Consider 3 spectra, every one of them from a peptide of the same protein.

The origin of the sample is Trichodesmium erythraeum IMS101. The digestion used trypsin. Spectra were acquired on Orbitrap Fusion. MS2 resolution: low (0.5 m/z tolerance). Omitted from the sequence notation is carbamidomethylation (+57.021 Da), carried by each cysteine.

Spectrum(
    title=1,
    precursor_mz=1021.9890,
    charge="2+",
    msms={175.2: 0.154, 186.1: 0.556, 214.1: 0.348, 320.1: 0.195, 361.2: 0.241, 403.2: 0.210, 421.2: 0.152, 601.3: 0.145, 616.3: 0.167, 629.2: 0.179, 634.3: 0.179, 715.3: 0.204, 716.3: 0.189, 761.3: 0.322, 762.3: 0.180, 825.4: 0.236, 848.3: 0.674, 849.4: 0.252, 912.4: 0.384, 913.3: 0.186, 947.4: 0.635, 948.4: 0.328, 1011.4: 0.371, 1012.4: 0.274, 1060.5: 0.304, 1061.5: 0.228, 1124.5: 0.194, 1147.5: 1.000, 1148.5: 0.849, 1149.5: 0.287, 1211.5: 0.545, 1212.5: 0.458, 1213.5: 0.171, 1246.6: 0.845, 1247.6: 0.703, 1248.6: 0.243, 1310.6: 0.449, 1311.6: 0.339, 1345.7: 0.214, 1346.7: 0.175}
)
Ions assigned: y1 at 175.2, y7 at 825.4, y8 at 912.4, y9 at 1011.4, y10 at 1124.5, y11 at 1211.5, y12 at 1310.6, b2 at 214.1, b3 at 361.2, b6 at 634.3, b6-H2O at 616.3, b7-H2O at 715.3, a2 at 186.1, y8 isotope at 913.3, y9 isotope at 1012.4, y11 isotope at 1212.5, y12 isotope at 1311.6
Plausible peptides:
1. NVFGDTVVSIVSGM(ox)SETER	0.99

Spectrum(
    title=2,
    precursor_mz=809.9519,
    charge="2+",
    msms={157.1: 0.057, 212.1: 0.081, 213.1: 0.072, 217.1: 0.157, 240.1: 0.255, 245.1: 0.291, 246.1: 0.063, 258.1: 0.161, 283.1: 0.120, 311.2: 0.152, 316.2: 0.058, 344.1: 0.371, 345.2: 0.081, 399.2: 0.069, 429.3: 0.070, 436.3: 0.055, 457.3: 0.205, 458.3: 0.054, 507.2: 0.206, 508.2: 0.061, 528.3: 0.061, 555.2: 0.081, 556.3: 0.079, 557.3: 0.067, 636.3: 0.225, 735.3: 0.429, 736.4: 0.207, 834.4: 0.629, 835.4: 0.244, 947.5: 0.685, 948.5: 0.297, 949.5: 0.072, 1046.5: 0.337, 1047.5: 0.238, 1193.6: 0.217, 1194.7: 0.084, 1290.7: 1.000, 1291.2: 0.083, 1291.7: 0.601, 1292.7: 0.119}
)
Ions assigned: y3 at 436.3, y4 at 507.2, y5 at 636.3, y6 at 735.3, y7 at 834.4, y8 at 947.5, y9 at 1046.5, y10 at 1193.6, y11 at 1290.7, b3 at 258.1, b3-H2O at 240.1, b4-H2O at 311.2, b6-H2O at 555.2, y4 isotope at 508.2, y6 isotope at 736.4, y7 isotope at 835.4, y8 isotope at 948.5, y9 isotope at 1047.5, y10 isotope at 1194.7
Plausible peptides:
1. VGTAPFVLVVEAFNR	0.99

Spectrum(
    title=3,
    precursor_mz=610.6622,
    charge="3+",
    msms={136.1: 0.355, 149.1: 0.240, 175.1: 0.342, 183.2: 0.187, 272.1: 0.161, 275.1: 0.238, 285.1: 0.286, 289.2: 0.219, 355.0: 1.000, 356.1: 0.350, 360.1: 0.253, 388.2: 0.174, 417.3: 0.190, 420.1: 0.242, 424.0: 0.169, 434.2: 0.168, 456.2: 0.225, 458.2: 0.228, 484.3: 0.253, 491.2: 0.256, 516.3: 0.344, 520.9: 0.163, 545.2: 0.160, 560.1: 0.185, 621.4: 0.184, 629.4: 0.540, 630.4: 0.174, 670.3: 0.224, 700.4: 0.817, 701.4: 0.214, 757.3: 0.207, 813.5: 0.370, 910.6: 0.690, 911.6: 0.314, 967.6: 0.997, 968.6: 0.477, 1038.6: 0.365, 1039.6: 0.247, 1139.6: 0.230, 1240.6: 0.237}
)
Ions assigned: y1 at 175.1, y3 at 417.3, y4 at 516.3, y5 at 629.4, y6 at 700.4, y7 at 813.5, y8 at 910.6, y8²⁺ at 456.2, y9 at 967.6, y9²⁺ at 484.3, y10 at 1038.6, y11 at 1139.6, y12 at 1240.6, y13²⁺ at 670.3, b3 at 420.1, b4 at 491.2, b2-NH3 at 275.1, y5 isotope at 630.4, y6 isotope at 701.4, y8 isotope at 911.6, y9 isotope at 968.6, y10 isotope at 1039.6
Plausible peptides:
1. MCQAVTTAGPIAIVNKR	0.99

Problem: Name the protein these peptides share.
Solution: Transketolase-like (Tery_0721, Q118C1).

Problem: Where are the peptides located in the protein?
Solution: MCQAVTTAGPIAIVNKR (242-258), NVFGDTVVSIVSGMSETER (322-340), VGTAPFVLVVEAFNR (565-579).

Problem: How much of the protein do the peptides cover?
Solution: Sequence coverage is 8% (51 of 636 residues).